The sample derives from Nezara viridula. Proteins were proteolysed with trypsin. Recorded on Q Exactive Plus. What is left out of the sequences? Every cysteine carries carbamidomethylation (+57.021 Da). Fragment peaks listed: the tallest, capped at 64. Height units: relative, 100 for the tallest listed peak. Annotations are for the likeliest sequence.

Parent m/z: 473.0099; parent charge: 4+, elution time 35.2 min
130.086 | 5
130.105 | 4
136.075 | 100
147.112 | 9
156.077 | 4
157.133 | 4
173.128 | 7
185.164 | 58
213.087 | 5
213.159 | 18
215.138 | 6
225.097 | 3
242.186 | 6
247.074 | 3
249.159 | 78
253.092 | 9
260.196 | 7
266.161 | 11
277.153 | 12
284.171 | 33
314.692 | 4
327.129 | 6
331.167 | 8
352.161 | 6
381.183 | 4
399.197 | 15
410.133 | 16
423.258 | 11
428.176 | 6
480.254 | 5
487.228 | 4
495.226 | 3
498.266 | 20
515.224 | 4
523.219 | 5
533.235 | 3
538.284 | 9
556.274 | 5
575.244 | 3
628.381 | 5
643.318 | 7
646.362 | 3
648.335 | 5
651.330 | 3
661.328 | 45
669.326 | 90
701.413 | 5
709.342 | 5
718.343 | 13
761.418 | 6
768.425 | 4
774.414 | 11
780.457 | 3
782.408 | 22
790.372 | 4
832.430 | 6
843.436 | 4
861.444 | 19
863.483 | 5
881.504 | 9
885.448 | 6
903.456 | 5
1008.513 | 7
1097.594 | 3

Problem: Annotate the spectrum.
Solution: y1 at 147.112; y2 at 284.171; y3 at 399.197; y4 at 498.266; y5 at 661.328; y5++ at 331.167; y6 at 774.414; y7 at 861.444; y8 at 1008.513; y12++ at 718.343; b2 at 213.159; b7 at 780.457; b8 at 881.504; y1-NH3 at 130.086; y2-H2O at 266.161; y3-H2O at 381.183; y4-H2O at 480.254; y5-H2O at 643.318; y7-H2O at 843.436; y12-H2O++ at 709.342; b10-H2O at 1097.594; a2 at 185.164; internal-PD at 213.087; internal-DH-CO at 225.097; internal-IK at 242.186; internal-DH at 253.092; internal-PDN at 327.129; internal-VDH at 352.161; internal-PDNT at 428.176; internal-YVDH at 515.224; internal-PDNTF at 575.244; imm Y at 136.075

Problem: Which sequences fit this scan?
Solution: LVIKPDNTFSIYVDHK
ID confidence: 99%
Another precursor seems to contribute: YIMDYLK, 2+, precursor 473.24. Ions: y2 at 260.196; b2 at 277.153; y3 at 423.258; b4 at 523.219; y4 at 538.284; y5 at 669.326; y6 at 782.408